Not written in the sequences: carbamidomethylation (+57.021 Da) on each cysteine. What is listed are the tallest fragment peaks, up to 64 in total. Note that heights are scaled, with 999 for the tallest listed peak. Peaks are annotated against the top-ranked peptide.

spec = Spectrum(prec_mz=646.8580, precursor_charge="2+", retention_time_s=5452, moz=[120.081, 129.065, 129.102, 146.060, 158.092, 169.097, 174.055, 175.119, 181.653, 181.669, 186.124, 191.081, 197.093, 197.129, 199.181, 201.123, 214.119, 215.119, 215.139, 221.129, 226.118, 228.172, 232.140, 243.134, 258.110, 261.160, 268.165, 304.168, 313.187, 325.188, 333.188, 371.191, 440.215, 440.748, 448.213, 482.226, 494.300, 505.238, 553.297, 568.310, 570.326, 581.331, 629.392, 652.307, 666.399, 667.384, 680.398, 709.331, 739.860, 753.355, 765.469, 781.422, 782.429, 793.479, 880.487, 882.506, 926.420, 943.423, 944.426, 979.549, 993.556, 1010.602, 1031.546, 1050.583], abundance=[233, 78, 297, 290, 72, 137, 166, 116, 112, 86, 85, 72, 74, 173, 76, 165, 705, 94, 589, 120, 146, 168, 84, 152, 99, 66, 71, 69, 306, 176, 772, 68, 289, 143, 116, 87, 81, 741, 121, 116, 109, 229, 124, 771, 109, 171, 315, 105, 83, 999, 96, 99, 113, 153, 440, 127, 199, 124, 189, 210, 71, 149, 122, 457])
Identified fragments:
  494.30 y4
  581.33 y5
  680.40 y6
  793.48 y7
  979.55 y9
  1050.58 y10
  243.13 b2
  371.19 b4
  129.10 y1-H2O
  201.12 y2-NH3
  482.23 b5-H2O
  215.14 a2
Assignment: EIAGELVSLYAK (prob. 99%)
Modified residues: none
Formula: C59H97N13O19
Precursor error: -0.7 ppm
Explained intensity: 21%
Bond coverage: 7 of 11
Source protein: Transcription-repair-coupling factor (mfd, P9WMQ5)
Species: Mycobacterium tuberculosis
Measured neutral mass: 1291.701 Da
Order not fixed by the main ion series: E1-I2, L9-K12

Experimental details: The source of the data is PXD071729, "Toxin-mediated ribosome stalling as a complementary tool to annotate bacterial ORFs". Source organism: Mycobacterium tuberculosis H37Rv. The proteins were cleaved with trypsin. The experiment used Orbitrap Eclipse as its mass spectrometer.